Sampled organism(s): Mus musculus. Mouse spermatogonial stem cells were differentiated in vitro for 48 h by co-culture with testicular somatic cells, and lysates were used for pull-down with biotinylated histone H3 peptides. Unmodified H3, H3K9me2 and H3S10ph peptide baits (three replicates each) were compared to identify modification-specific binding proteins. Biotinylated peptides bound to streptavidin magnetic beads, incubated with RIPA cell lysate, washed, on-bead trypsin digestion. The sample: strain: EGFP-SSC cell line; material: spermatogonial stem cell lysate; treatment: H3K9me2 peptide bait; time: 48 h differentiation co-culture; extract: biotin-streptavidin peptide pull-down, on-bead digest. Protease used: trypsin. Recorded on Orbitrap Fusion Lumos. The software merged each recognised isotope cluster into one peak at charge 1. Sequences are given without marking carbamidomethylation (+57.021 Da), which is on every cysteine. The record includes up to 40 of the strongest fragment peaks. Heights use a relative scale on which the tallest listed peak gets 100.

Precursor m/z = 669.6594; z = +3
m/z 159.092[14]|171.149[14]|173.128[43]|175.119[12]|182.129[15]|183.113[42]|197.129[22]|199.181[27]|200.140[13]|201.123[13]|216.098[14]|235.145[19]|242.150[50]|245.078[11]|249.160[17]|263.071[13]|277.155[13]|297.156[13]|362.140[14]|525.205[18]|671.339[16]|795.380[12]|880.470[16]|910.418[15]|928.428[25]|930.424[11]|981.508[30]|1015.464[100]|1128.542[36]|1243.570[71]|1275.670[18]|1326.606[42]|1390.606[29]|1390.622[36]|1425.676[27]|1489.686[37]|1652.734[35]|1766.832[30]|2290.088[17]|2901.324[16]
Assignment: AAVLYVM[+15.9949]DLSEQCGHGLK (firm)
Theoretical neutral mass: 2005.9601 Da
Matched intensity: 61%
Matched peaks:
m/z 159.092[14] [?]|171.149[14] [?]|173.128[43] [int(LS-CO)]|175.119[12] [?]|182.129[15] [?]|183.113[42] [int(LS-H2O)]|197.129[22] [?]|199.181[27] [?]|200.140[13] [?]|201.123[13] [int(LS)]|216.098[14] [?]|235.145[19] [?]|242.150[50] [b3]|245.078[11] [?]|249.160[17] [int(LY-CO)]|263.071[13] [int(M[+15.9949]D)]|277.155[13] [int(LY)]|297.156[13] [?]|362.140[14] [int(VM[+15.9949]D)]|525.205[18] [?]|671.339[16] [?]|795.380[12] [?]|880.470[16] [?]|910.418[15] [y8-H2O]|928.428[25] [y8]|930.424[11] [?]|981.508[30] [?]|1015.464[100] [y9]|1128.542[36] [y10]|1243.570[71] [y11]|1275.670[18] [?]|1326.606[42] [y12-CH4SO]|1390.606[29] [y12]|1390.622[36] [?]|1425.676[27] [y13-CH4SO]|1489.686[37] [y13]|1652.734[35] [y14]|1766.832[30] [?]|2290.088[17] [?]|2901.324[16] [?]